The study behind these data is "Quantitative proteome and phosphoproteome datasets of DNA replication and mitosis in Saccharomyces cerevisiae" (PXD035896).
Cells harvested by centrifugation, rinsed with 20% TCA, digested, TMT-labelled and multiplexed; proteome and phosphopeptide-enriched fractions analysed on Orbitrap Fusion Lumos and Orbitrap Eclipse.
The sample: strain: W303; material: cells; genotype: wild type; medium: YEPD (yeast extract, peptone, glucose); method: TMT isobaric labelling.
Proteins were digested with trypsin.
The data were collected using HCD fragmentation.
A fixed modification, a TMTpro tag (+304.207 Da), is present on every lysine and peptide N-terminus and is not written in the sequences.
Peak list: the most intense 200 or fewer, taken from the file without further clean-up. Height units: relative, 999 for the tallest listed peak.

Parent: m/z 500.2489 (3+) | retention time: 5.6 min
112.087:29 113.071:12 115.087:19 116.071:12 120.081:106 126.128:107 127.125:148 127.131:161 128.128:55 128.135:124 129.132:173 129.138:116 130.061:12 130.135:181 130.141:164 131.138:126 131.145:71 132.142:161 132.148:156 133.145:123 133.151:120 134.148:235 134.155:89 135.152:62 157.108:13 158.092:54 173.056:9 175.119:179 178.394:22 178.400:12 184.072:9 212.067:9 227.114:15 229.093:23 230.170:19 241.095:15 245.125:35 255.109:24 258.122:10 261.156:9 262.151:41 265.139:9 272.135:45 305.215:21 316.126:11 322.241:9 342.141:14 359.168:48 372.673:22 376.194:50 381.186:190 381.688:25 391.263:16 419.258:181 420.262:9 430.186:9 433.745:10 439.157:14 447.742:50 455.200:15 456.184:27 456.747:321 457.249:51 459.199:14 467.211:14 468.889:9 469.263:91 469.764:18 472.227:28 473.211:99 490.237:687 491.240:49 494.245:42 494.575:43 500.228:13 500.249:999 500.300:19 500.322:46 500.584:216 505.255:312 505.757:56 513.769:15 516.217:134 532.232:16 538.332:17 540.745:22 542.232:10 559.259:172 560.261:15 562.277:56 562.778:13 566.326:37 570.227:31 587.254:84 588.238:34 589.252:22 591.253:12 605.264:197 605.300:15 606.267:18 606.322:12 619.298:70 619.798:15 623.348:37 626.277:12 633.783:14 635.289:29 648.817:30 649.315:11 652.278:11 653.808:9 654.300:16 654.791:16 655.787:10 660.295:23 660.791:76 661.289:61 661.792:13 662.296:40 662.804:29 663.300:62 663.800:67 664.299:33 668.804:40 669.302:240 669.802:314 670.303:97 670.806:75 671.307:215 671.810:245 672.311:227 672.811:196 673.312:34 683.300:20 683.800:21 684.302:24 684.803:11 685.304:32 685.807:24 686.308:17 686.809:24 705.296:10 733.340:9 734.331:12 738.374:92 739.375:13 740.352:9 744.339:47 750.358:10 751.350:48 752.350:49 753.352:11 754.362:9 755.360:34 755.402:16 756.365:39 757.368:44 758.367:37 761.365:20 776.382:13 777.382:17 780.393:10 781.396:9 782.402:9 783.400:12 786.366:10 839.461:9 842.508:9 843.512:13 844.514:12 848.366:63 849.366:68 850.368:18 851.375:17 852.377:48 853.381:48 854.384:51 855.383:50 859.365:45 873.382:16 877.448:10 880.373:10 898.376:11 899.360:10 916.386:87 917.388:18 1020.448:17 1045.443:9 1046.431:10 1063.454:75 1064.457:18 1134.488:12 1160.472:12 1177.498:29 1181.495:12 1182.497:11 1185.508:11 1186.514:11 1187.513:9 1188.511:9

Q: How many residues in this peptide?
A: The peptide is 10 residues long.

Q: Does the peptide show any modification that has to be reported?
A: The answer is yes: deamidation on N6.

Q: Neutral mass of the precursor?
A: 1497.725 Da, from (m/z − 1.00728) × 3.

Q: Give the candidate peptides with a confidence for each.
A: NFGDRN(deam)NNSR [99%]

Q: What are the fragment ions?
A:
112.087	Imm-R-NH3
120.081	Imm-F
126.128	reporter
127.125	reporter
127.131	reporter
128.128	reporter
128.135	reporter
129.132	reporter
129.138	reporter
130.135	reporter
130.141	reporter
131.138	reporter
131.145	reporter
132.142	reporter
132.148	reporter
133.145	reporter
133.151	reporter
134.148	reporter
134.155	reporter
135.152	reporter
157.108	y1-H2O+
158.092	y1-NH3+
173.056	internal GD
175.119	y1+
229.093	internal NN
245.125	y2-NH3+
262.151	y2+
272.135	internal DR
305.215	whole tag
316.126	internal NNS
359.168	y3-NH3+
372.673	y6-NH3++
376.194	y3+
381.186	y6++
381.688	y6++ 13C
391.263	a1+
419.258	b1+
420.262	b1+ 13C
430.186	y7-NH3++
447.742	b5++
467.211	y8++
472.227	y4-H2O+
473.211	y4-NH3+
490.237	y4+
491.240	y4+ 13C
494.245	parent-H2O+++
494.575	parent-NH3+++
500.249	parent+++
500.584	parent+++ 13C
505.255	b6++
505.757	b6++ 13C
532.232	y9-NH3++
538.332	a2+
540.745	y9++
562.277	b7++
562.778	b7++ 13C
566.326	b2+
587.254	y5-H2O+
588.238	y5-NH3+
605.264	y5+
606.267	y5+ 13C
606.322	b3-NH3+
619.298	b8++
619.798	b8++ 13C
623.348	b3+
653.808	b9-H2O++
654.300	b9-NH3++
738.374	b4+
739.375	b4+ 13C
744.339	y6-NH3+
761.365	y6+
859.365	y7-NH3+
877.448	b5-NH3+
916.386	y8-NH3+
917.388	y8-NH3+ 13C
1063.454	y9-NH3+
1064.457	y9-NH3+ 13C

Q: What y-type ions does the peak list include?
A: y1, y2, y3, y4, y5, y6, y8 and y9.

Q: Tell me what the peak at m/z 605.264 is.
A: The signal at m/z 605.264 corresponds to y5+, namely the last 5 residues (NNNSR), charge 1+.

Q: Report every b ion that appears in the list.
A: b1, b2, b3, b4, b5, b6, b7 and b8.